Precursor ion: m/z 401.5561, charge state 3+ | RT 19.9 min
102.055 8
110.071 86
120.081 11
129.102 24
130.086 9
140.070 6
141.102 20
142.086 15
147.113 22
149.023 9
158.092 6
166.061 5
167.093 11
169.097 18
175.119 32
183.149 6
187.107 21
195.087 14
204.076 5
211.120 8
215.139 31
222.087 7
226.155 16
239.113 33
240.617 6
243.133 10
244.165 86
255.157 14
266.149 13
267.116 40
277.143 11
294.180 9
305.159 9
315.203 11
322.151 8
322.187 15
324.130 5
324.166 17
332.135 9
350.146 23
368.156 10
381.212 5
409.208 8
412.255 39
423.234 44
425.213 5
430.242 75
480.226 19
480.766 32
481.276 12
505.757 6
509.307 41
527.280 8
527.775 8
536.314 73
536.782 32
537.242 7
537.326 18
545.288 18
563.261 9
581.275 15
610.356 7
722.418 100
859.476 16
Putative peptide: IETHK[+58.0055]LTFR
Confidence: likely
Other contenders: none
Measured neutral mass: 1201.646 Da
Assigned peaks:
102.055 8 Imm-E
110.071 86 Imm-H
120.081 11 Imm-F
129.102 24 none
130.086 9 none
140.070 6 none
141.102 20 none
142.086 15 none
147.113 22 none
149.023 9 none
158.092 6 y1-NH3
166.061 5 none
167.093 11 none
169.097 18 none
175.119 32 y1
183.149 6 none
187.107 21 none
195.087 14 none
204.076 5 none
211.120 8 internal TH-CO
215.139 31 a2
222.087 7 none
226.155 16 none
239.113 33 internal TH
240.617 6 none
243.133 10 b2
244.165 86 none
255.157 14 none
266.149 13 none
267.116 40 none
277.143 11 none
294.180 9 none
305.159 9 y2-NH3
315.203 11 none
322.151 8 none
322.187 15 y2
324.130 5 none
324.166 17 internal HK[+58.0055]
332.135 9 none
350.146 23 internal ETH-H2O
368.156 10 internal ETH
381.212 5 none
409.208 8 none
412.255 39 none
423.234 44 y3
425.213 5 internal THK[+58.0055]
430.242 75 y6²⁺
480.226 19 none
480.766 32 y7²⁺
481.276 12 none
505.757 6 none
509.307 41 none
527.280 8 none
527.775 8 none
536.314 73 y4
536.782 32 none
537.242 7 none
537.326 18 none
545.288 18 y8²⁺
563.261 9 none
581.275 15 none
610.356 7 none
722.418 100 y5
859.476 16 y6

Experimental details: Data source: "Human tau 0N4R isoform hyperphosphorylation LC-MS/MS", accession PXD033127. Species sampled: Homo sapiens. Recorded for this sample: material: recombinant tau 0N4R protein; genotype: wild type tau; treatment: PKA then SAPK4 phosphorylation. The proteins had been digested by trypsin. Data were collected on Q Exactive.